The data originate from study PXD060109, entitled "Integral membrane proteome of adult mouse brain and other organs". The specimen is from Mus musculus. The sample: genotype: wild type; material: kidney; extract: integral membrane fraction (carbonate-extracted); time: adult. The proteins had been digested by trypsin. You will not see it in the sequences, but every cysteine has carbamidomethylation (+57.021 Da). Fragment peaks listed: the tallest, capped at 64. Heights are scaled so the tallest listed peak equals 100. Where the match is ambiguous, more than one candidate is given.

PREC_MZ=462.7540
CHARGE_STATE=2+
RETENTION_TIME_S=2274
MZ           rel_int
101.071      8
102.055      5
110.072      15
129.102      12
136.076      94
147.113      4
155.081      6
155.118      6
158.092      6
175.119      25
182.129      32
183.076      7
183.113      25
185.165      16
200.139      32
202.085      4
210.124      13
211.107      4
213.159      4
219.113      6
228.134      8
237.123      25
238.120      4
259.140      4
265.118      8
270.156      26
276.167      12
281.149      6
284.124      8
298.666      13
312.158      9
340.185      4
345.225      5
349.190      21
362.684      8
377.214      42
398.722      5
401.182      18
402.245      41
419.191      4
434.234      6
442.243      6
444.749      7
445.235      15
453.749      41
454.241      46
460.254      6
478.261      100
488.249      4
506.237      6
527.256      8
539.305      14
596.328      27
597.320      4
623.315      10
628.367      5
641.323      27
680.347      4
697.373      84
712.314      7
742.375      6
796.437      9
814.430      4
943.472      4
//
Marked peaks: 175.119 [y1+ +R]; 345.225 [y3+ +GL]; 402.245 [y4+ +G]; 539.305 [y5+ +H]; 270.156 [y5++]; 596.328 [y6+ +G]; 298.666 [y6++]; 697.373 [y7+ +T]; 349.190 [y7++]; 796.437 [y8+ +V]; 398.722 [y8++]; 228.134 [b2+ +QV]; 158.092 [y1-NH3+]; 680.347 [y7-NH3+]; 340.185 [y7-H2O++]; 210.124 [b2-H2O+]; 211.107 [b2-NH3+]; 312.158 [b3-NH3+]; 506.237 [b5-NH3+]; 101.071 [a1+]; 200.139 [a2+]; 453.749 [precursor-H2O++]; 454.241 [precursor-NH3++]; 110.072 [Imm-H]
Leading candidate: QVTGHGGLR
Estimated probability: 99%
Mods: none; Molecular formula: C38H65N15O12; Calculated monoisotopic mass: 923.4937 Da; Precursor mass error: -0.3 ppm; Explained intensity: 45%; Backbone bonds with an ion: 7 of 8; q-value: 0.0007; Protein match: NADH dehydrogenase [ubiquinone] 1 alpha subcomplex subunit 12 (Ndufa12, Q7TMF3); Protein positions: 13-21; Neutral mass: 923.493 Da; Stretches of unproven order: G7-L8